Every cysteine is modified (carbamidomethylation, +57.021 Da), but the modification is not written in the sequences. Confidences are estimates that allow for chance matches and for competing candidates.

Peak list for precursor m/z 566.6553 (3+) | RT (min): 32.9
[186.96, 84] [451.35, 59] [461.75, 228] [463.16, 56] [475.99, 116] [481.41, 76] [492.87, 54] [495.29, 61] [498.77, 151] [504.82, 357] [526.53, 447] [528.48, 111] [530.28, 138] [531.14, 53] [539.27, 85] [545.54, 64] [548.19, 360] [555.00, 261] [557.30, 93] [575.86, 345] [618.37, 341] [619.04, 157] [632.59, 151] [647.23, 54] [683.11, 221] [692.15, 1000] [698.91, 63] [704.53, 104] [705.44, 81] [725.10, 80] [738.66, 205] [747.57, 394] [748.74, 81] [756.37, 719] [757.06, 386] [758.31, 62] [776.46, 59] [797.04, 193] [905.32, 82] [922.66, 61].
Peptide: GFETIVEPALRQPLK
Match confidence: 0.90
Theoretical neutral mass: 1696.9512 Da
Intensity explained: 38%
Bonds covered: 6 of 14
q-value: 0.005
Measured neutral mass: 1696.944 Da
Order not fixed by the main ion series: G1-F2, P8-K15
Assignments: b2-H2O+ 186.96 | y8++ 461.75 | y13+++ 498.77 | y9++ 526.53 | b5-H2O+ 530.28 | b5-H2O+ isotope 531.14 | b5+ 548.19 | y10++ 575.86 | y11++ 632.59 | b6+ 647.23 | y12++ 683.11 | y13-H2O++ 738.66 | y13++ 747.57 | y8+ 922.66

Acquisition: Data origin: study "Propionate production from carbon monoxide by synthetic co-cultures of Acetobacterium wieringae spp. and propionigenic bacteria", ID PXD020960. Species listed for the study: Acetobacterium wieringae and Anaerotignum neopropionicum DSM 3847. Sample conditions: strain: Acetobacterium wieringae strain JM + Anaerotignum neopropionicum DSM 3847; material: cell pellet; treatment: carbon monoxide with 20 mM acetate; medium: basal medium with 1 mM formate, 0.1 g/L yeast extract, 20 mM acetate, CO/N2/CO2 (50:30:20) headspace; time: day 4; extract: SDS lysate, in-gel trypsin digest; fraction: gel slice 1. The peptides come from proteins digested with trypsin. Spectra were acquired by CID fragmentation; the instrument was LTQ Orbitrap. MS2 resolution: low (0.5 m/z tolerance).